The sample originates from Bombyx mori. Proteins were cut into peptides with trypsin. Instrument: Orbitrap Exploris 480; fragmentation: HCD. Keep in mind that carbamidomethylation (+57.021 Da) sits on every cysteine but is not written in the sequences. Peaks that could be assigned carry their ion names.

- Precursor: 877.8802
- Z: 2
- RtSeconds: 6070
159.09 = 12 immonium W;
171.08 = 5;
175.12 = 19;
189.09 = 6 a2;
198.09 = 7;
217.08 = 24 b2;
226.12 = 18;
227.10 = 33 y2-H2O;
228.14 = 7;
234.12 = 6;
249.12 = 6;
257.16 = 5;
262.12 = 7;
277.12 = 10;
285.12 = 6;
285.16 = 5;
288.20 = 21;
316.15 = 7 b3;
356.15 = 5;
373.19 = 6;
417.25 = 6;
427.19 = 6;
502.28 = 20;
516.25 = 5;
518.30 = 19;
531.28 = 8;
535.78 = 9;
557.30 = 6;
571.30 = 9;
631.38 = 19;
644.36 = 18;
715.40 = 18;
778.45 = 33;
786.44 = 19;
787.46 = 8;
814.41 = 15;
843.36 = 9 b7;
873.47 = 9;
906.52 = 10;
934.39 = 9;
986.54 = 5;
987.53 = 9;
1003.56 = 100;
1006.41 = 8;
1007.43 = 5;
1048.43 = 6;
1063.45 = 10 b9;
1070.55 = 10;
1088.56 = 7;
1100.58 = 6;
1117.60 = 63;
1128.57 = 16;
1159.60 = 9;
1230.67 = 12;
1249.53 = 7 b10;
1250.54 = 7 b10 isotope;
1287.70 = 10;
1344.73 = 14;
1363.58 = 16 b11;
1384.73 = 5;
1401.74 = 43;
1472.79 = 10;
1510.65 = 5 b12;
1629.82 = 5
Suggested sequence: TDVNFEHYGWNFEP
Certainty: 0.99
Formula: C82H103N19O25
Precursor error: +4.9 ppm
Share of listed intensity explained: 16%
Bond coverage: 7 of 13
Source protein: 30K protein 24 (101735775, H9B457)
Protein positions: 230-243
Order not shown by the fragments: T1-D2, N4-H7, Y8-G9, E13-P14